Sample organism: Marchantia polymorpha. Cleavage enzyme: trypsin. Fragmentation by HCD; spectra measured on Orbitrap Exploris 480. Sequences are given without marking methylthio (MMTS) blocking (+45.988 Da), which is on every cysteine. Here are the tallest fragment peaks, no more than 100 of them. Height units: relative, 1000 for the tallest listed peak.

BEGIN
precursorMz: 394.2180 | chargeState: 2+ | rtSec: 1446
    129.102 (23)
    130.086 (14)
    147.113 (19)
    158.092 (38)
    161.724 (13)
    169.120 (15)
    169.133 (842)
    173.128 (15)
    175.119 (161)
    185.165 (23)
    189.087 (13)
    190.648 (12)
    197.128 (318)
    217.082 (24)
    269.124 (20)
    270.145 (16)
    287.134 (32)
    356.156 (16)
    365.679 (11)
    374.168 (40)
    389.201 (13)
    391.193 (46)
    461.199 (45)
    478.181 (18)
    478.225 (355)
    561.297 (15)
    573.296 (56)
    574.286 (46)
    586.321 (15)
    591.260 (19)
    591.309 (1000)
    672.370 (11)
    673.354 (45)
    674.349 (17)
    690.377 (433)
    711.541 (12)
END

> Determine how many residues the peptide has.
It contains 7 residues.

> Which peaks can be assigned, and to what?
y1	175.119
y3	391.193
y4	478.225
y5	591.309
y6	690.377
b2	197.128
y1-NH3	158.092
y2-NH3	287.134
y3-NH3	374.168
y4-NH3	461.199
y5-H2O	573.296
y5-NH3	574.286
y6-H2O	672.370
y6-NH3	673.354
a2	169.133
int(SE-CO)	189.087
int(SE)	217.082

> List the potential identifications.
PVISSER (99%)

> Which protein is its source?
Protein kinase domain-containing protein (AXG93_2675s1090, A0A176VS45), residues 1149 to 1155; it is shared, with other genes numbering 1.

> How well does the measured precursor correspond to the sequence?
With a calculated m/z of 394.2191, the error comes to -2.7 ppm.

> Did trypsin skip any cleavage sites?
The peptide contains none.